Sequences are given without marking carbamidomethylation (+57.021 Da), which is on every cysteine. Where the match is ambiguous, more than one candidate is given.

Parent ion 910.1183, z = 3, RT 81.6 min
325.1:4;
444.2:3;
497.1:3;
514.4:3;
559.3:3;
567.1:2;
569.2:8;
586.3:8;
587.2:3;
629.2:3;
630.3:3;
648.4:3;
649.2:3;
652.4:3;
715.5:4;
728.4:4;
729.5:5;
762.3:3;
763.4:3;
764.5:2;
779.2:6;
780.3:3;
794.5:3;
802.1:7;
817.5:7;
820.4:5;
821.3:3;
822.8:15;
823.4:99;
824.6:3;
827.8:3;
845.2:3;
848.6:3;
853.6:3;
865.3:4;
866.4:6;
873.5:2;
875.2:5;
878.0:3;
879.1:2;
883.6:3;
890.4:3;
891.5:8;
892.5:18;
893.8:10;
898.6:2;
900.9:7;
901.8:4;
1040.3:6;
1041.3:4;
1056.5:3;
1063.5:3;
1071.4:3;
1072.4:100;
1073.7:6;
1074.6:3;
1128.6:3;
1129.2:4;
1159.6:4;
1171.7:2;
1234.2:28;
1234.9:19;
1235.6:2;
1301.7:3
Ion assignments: 444.2: y4; 559.3: y5; 715.5: y7; 794.5: y14++; 1072.4: y19++; 1128.6: y20++; 1234.2: y22++; 823.4: y22+++; 586.3: b5; 1171.7: b21++; 569.2: b5-NH3; 587.2: b5 isotope
Likeliest peptide: FNPNIPTEEVFTM[+15.9949]PHKDGVN[+0.9840]GIVR (0.85)
PTMs: oxidation on M13 and deamidation on N20 | Molecular formula: C121H186N32O38S | Bond coverage: 8 of 23 | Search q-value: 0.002 | Protein's organism: Thermaerobacillus caldiproteolyticus | Order not shown by the fragments: F1-N2, P3-N4, P6-V10, F11-D17, G18-V19, I22-R24

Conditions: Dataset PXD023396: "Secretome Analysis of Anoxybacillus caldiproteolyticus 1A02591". The sample is from Thermaerobacillus caldiproteolyticus. Experimental condition: strain: 1A02591; material: culture supernatant (secretome); medium: casein medium (0.3% casein, 0.2% yeast extract, artificial seawater, pH 7.5); time: 12 h growth at 55°C; extract: TCA/acetone precipitated proteins, trypsin digest; genome: JAEILW000000000. Protein digestion was performed with trypsin. The spectra come from LTQ Orbitrap Elite, and fragmentation was by CID. Fragment tolerance: 0.5 m/z.